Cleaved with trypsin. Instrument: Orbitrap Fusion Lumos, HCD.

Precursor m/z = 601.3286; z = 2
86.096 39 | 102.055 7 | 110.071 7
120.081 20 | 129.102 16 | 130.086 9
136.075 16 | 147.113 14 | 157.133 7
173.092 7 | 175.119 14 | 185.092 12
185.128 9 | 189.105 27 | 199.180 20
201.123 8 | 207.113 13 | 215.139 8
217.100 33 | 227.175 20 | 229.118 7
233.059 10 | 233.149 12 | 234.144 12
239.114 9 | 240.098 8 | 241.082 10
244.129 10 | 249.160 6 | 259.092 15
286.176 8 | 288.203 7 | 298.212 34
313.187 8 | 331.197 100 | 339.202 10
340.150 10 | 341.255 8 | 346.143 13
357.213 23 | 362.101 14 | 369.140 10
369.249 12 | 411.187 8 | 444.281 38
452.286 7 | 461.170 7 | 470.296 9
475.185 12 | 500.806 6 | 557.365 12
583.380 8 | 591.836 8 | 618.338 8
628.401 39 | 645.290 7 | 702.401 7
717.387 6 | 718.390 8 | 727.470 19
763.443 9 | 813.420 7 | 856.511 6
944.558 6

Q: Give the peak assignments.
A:
L/I immonium 86.10
E immonium 102.06
y1-H2O 129.10
y1-NH3 130.09
y1 147.11
AI-CO internal 157.13
PS internal 185.09
AI internal 185.13
a2 189.11
IL-CO internal 199.18
EV-CO internal 201.12
b2 217.10
IL internal 227.18
EV internal 229.12
CE internal 233.06
y2 234.14
EE-H2O internal 241.08
EE internal 259.09
AIL internal 298.21
y3-H2O 313.19
y3 331.20
b3 346.14
CEE internal 362.10
y4 444.28
CEEV internal 461.17
b4 475.19
y5 557.37
y6 628.40
b6 645.29
y7 727.47
y8 856.51

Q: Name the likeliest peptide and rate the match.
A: LCEEVAILPSK - high